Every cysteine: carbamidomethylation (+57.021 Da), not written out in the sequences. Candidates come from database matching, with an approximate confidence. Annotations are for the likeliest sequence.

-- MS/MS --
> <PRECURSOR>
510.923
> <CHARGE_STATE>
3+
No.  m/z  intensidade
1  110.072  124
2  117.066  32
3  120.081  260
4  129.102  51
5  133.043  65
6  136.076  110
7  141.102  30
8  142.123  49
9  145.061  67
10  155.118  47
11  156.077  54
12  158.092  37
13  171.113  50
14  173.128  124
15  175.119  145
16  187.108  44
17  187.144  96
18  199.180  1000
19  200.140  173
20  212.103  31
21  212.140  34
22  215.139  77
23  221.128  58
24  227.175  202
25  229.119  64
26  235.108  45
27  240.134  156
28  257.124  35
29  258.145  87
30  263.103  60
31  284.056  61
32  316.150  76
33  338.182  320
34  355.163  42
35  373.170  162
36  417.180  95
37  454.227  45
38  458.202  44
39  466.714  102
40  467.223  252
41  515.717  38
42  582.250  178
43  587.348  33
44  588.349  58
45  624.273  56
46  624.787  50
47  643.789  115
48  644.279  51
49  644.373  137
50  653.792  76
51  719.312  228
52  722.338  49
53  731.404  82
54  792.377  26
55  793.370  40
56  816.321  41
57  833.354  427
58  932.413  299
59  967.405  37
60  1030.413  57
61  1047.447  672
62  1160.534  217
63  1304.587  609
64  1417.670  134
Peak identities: y1 +R 175.119, y2 +Y 338.182, y3 +E 467.223, y4 +D 582.250, y5 +H 719.312, y6 +N 833.354, y6++ 417.180, y7 +V 932.413, y7++ 466.714, y8 +D 1047.447, y9 +I 1160.534, y11 +GS 1304.587, y12 +L 1417.670, b2 +LL 227.175, y1-NH3 158.092, y6-NH3 816.321, y7-NH3++ 458.202, y8-NH3 1030.413, y8-NH3++ 515.717, y11-H2O++ 643.789, y11-NH3++ 644.279, a2 199.180, internal-GS-CO 117.066, internal-GS 145.061, internal-LG 171.113, internal-ID 229.119, internal-LGS-H2O 240.134, internal-LGS 258.145, internal-SID 316.150, internal-GSID 373.170, immonium H 110.072, immonium Y 136.076
Peptide matches:
  LLGSIDVNHDEYR (confidence 0.99)
Molecular formula: C66H103N19O23
Monoisotopic mass: 1529.7474 Da
Intensity explained: 74%
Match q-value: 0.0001
Measured neutral mass: 1529.747 Da

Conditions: Organism(s): Danio rerio. Sample details: material: larval heads. Protease: trypsin. Instrument | Q Exactive. Fragment m/z values are singly charged equivalents where a charge could be assigned, and as recorded otherwise.